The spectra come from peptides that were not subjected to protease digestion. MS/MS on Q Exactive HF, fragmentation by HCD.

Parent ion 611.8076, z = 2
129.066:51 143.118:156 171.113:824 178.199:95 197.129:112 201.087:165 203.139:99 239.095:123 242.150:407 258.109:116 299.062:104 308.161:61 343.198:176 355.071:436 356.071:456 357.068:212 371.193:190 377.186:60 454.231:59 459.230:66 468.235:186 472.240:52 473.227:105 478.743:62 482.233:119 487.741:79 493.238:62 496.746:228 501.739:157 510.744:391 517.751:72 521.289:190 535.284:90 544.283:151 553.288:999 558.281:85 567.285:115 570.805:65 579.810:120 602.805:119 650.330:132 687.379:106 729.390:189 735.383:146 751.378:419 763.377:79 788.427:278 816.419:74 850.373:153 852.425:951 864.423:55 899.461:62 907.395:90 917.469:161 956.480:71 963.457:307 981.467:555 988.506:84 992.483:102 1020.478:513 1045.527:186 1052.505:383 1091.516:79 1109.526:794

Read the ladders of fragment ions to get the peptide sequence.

The uncharged mass of the precursor at m/z 611.8076 (2+) is 1221.601 Da.

y series (read from the C-terminus; start 19.018, water plus a proton):
y2 203.139: +184.121 = possibly A + L/I
y(n) 650.330: +447.191 = an unread stretch
y(n) 751.378: +101.048 = T
y(n) 852.425: +101.047 = T
y(n) 981.467: +129.042 = E
y(n) 1052.505: +71.038 = A
y(n) 1109.526: +57.021 = G
Mass difference, last y ion to MH+: 113.08 = L/I

Start at 1.007 (a proton) and follow the b series from the N-terminus:
b2 171.113: +170.106 = possibly A + V, or G + L/I
b3 242.150: +71.037 = A
b4 371.193: +129.043 = E
b5 472.240: +101.047 = T
b7 729.390: +257.150 = possibly E + K, or R + T
b8 816.419: +87.029 = S
b9 963.457: +147.038 = M(+15.99)
b10 1020.478: +57.021 = G
Difference between MH+ less water and the last b ion: 184.12 = possibly A + L/I

Joining the ladders at b 729.390 and y 650.330: 156.10 = R

Sequence with mass gaps: LGAETTRSM(ox)G[184.121 Da]. I and L are not distinguished.

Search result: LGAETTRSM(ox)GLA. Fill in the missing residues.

The gap of 184.121 is LA, calculated 184.121.
Calculated mass 1221.602 Da; observed 1221.601 Da.

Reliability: confident, 99%
Fragment annotation: {"y8": 852.43, "b2": 171.11, "y11": 1109.53, "y9": 981.47, "b10": 1020.48, "y7": 751.38, "b3": 242.15, "b10²⁺": 510.74, "y10": 1052.51, "b9": 963.46, "a8": 788.43, "b4": 371.19, "b7": 729.39, "y11-CH4SO": 1045.53, "a4": 343.20, "int(AE)": 201.09, "y9-CH4SO": 917.47, "b10-H2O²⁺": 501.74, "a2": 143.12, "y6": 650.33, "parent-CH4SO²⁺": 579.81, "b9²⁺": 482.23, "parent-H2O²⁺": 602.81, "int(GAE)": 258.11, "b11²⁺": 567.29, "y7-CH4SO": 687.38, "b9-H2O²⁺": 473.23, "a10": 992.48, "y2": 203.14, "b11-H2O²⁺": 558.28, "y10-CH4SO": 988.51, "y11-H2O": 1091.52, "b8": 816.42, "y10-H2O²⁺": 517.75, "b10-CH4SO": 956.48, "b9-CH4SO": 899.46, "b5-H2O": 454.23, "b5": 472.24, "int(GA)": 129.07}